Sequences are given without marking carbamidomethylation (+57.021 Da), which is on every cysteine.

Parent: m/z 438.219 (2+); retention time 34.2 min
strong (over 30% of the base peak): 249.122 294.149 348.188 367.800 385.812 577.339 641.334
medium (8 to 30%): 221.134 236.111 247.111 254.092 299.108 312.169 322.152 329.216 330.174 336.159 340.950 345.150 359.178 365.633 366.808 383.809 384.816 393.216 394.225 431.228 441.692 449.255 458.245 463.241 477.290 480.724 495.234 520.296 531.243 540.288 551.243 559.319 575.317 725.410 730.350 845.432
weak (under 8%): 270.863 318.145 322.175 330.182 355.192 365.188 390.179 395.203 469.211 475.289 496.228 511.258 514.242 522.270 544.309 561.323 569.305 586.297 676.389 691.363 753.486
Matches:
- SFTFVM[+15.9949]K - 0.99
PTMs: oxidation on M6; Explained intensity: 23%; Cleavages seen: 4 of 6; Protein match: Large ribosomal subunit protein uL11 (rplK, Q57CP4); Order taken from the database: S1-F2, M6-K7
Fragment matches: {"294.149": "y2", "312.169": "y5-H2O^2+", "318.145": "b3-H2O", "336.159": "b3", "393.216": "y3", "540.288": "y4", "577.339": "y5-CH4SO", "641.334": "y5"}

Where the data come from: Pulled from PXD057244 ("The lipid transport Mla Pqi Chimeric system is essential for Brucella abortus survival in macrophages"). Taxon: Brucella abortus. Recorded for this sample: material: cell lysate; extract: Strep-tag affinity pull-down of MpcA (MagStrep XT beads). Enzyme: trypsin. What were the spectra measured on? timsTOF Pro.